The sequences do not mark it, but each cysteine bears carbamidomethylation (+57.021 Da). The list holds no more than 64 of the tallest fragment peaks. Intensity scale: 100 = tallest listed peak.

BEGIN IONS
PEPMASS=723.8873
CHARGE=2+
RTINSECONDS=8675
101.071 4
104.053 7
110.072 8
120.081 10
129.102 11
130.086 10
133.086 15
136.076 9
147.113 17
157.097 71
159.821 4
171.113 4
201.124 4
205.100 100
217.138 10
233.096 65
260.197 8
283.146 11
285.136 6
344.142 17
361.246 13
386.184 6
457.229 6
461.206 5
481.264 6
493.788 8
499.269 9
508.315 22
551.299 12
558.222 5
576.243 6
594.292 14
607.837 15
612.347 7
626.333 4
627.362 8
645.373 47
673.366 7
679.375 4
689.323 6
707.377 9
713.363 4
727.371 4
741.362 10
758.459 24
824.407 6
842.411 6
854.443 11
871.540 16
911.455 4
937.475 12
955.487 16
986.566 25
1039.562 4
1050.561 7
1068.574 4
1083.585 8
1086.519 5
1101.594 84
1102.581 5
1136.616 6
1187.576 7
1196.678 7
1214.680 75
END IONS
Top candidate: TMIDDLIHFTLK
How sure: 99%
Other possibilities: none
Calculated monoisotopic mass: 1445.7588 Da | Intensity explained: 72% | Bond coverage: 11 of 11 | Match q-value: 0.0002 | Protein: Cytochrome b-c1 complex subunit 1, mitochondrial (COR1, P07256) | Species: Saccharomyces cerevisiae | Precursor neutral mass: 1445.760 Da | Residues the ladder does not order: none
Ions assigned: imm(M) = 104.053, imm(H) = 110.072, imm(F) = 120.081, y1-H2O = 129.102, y1-NH3 = 130.086, y1 = 147.113, a2 = 205.100, b2 = 233.096, y2 = 260.197, int HF = 285.136, int IDD = 344.142, y3 = 361.246, int HFT = 386.184, int IDDL = 457.229, b4 = 461.206, y8²⁺ = 493.788, int IHFT = 499.269, y4 = 508.315, y9²⁺ = 551.299, b5-H2O = 558.222, b10²⁺ = 594.292, y10²⁺ = 607.837, y5-H2O = 627.362, y5 = 645.373, y11²⁺ = 673.366, b6 = 689.323, y6 = 758.459, y7 = 871.540, y8 = 986.566, y9-H2O = 1083.585, b9 = 1086.519, y9 = 1101.594, b10 = 1187.576, y10-H2O = 1196.678, y10 = 1214.680

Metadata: The sample originates from Saccharomyces cerevisiae. Conditions of this sample: material: mitochondria. Protease used: trypsin. Measured on Orbitrap Exploris 480.